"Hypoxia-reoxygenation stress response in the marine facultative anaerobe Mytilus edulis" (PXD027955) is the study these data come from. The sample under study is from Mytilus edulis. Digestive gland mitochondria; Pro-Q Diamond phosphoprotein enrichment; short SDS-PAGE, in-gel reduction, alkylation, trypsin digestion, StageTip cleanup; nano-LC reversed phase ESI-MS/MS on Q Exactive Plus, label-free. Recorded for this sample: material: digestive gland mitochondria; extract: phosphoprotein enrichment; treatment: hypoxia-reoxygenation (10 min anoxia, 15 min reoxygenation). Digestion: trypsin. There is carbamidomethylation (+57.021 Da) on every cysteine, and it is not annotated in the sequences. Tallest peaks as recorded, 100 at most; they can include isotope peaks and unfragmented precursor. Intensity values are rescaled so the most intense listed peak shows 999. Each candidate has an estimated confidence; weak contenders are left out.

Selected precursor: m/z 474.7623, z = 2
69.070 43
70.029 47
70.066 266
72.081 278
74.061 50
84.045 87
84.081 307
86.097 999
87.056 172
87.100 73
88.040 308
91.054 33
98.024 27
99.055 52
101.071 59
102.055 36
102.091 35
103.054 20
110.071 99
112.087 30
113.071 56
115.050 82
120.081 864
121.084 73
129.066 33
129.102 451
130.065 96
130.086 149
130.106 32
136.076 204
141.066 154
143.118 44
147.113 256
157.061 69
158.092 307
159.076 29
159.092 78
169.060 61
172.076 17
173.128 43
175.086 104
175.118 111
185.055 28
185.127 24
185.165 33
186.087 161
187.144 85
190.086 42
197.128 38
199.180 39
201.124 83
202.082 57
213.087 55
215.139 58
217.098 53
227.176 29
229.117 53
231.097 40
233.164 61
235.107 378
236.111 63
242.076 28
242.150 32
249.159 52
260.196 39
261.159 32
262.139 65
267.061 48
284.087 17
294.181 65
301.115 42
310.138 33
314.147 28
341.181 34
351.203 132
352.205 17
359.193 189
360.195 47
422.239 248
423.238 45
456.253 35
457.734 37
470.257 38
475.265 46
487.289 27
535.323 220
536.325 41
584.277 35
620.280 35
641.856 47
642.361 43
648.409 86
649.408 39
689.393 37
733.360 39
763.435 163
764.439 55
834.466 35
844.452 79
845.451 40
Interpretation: NADIIAGFK
Posterior probability: 99%
Molecular formula: C43H69N11O13
Monoisotopic mass: 947.5076 Da
Mass error: +2.5 ppm
Matched intensity: 57%
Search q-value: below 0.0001
Organism: Mytilus edulis
Explained peaks:
147.113  y1
294.181  y2
351.203  y3
422.239  y4
535.323  y5
648.409  y6
763.435  y7
834.466  y8
186.087  b2
301.115  b3
129.102  y1-H2O
130.086  y1-NH3
169.060  b2-NH3
284.087  b3-NH3
87.056  a1
158.092  a2
101.071  int(AG-CO)
129.066  int(AG)
185.127  int(IA)
199.180  int(II-CO)
201.124  int(DI-CO)
227.176  int(II)
229.117  int(DI)
242.150  int(IAG)
84.081  imm K-NH3
86.097  imm L/I
88.040  imm D
120.081  imm F
87.100  imm L/I 13C
121.084  imm F 13C
130.106  y1-H2O 13C
352.205  y3 13C
536.325  y5 13C
649.408  y6 13C
764.439  y7 13C